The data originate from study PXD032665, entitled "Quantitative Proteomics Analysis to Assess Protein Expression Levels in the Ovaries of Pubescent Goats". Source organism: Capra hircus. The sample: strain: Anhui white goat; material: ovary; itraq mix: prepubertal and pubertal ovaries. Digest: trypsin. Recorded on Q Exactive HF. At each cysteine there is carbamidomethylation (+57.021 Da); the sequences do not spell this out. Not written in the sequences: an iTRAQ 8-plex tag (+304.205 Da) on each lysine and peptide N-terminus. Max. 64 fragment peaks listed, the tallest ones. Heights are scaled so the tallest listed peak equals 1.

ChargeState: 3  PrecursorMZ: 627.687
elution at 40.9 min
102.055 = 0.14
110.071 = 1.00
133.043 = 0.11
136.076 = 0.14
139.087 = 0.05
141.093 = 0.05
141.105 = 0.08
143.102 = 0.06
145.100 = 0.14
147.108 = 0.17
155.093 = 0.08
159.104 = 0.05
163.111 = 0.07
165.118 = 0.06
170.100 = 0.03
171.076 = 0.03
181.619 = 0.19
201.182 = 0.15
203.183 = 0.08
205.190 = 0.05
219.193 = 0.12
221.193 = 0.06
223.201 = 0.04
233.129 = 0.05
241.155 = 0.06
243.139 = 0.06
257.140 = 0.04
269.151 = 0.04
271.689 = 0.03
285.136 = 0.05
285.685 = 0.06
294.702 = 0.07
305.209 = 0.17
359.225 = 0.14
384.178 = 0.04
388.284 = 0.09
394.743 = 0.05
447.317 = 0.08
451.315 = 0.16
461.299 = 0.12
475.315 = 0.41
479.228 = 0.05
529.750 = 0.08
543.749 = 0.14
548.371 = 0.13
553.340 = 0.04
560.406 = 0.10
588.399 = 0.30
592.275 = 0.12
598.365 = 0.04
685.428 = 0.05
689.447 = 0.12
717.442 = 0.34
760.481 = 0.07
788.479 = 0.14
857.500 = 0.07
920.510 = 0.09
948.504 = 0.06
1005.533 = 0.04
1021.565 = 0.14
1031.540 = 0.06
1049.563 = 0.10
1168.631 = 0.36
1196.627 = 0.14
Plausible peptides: unknown
Precursor neutral mass: 1880.039 Da